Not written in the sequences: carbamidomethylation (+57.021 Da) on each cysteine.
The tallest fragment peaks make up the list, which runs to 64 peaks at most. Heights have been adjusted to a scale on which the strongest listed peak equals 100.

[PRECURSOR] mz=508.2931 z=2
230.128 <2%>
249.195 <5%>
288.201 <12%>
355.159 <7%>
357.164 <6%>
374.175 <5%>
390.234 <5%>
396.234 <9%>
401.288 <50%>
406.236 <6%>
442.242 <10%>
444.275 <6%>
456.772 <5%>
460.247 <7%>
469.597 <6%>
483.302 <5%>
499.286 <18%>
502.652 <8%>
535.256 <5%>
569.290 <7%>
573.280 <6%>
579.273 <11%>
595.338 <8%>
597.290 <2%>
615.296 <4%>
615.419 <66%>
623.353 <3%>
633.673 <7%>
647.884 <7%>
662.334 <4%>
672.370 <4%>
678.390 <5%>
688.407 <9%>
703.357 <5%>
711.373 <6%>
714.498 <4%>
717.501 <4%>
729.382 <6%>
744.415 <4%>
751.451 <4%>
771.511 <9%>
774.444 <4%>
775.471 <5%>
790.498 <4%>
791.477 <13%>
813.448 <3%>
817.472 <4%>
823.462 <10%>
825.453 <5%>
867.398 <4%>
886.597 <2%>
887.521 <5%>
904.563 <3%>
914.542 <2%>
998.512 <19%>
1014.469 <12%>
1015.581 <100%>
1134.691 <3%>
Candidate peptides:
  EDGVK[+86.0368]LLR	0.90
Monoisotopic mass: 1014.5710 Da
Share of listed intensity explained: 49%
Protein match: Activator of 90 kDa heat shock protein ATPase homolog 1 (Ahsa1, Q8BK64)
Residues: 138-145
Taxon: Mus musculus
Residues the ladder does not order: E1-D2, L7-R8
Ion assignments:
y2	288.20
y3	401.29
y4	615.42
y5	714.50
y6	771.51
b5	615.30
b5-H2O	597.29
b7-H2O	823.46
precursor-H2O^2+	499.29
precursor	1015.58

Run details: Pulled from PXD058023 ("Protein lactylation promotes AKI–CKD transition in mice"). The sample was prepared from Mus musculus. Sample details: material: kidney. The digesting enzyme was trypsin. Recorded on timsTOF Pro. The peak lists were processed by MaxQuant, which moves fragments of known charge to their 1+ m/z.